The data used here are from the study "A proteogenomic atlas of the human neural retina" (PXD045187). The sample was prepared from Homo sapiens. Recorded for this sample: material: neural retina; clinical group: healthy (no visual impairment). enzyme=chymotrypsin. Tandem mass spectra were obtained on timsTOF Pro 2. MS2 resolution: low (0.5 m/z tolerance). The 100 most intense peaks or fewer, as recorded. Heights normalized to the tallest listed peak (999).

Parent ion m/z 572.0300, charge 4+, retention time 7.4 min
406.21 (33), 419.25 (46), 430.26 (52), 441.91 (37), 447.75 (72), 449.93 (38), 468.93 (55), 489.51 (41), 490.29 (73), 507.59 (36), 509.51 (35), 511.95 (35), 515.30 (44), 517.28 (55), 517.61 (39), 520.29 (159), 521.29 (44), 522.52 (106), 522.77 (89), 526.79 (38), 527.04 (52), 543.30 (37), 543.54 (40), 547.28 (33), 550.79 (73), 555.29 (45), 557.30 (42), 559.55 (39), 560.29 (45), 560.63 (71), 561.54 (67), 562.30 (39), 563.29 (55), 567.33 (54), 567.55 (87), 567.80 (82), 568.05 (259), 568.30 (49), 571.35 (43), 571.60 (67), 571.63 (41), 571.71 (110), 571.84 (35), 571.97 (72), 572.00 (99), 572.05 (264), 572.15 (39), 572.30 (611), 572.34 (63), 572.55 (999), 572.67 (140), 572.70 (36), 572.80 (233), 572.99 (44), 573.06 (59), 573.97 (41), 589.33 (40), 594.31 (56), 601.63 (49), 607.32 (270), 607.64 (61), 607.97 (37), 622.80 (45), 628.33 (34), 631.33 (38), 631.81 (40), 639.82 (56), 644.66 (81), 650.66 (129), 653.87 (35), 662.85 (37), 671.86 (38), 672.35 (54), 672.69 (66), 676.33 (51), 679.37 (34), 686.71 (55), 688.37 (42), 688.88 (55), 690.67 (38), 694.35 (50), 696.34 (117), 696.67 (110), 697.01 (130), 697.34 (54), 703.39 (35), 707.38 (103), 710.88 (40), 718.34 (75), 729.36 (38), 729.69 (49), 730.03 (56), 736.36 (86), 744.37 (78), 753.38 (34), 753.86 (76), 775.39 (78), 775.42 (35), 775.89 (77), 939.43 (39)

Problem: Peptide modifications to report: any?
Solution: No, nothing to report.

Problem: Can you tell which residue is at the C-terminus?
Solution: It is asparagine (N).

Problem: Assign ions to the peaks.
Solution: 419.25 -> y4; 520.29 -> y5; 521.29 -> y5 isotope; 547.28 -> y11++; 567.55 -> precursor-H2O++++; 607.32 -> y6; 639.82 -> y13++; 653.87 -> b13++; 696.34 -> y14++; 710.88 -> b14++; 736.36 -> y7; 775.42 -> b15++

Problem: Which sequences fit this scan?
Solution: VVHEKADDLGKGGNEESTKTGN (prob. 0.99)

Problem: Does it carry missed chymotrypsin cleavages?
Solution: Missed cleavages: 1; C-terminal to L9.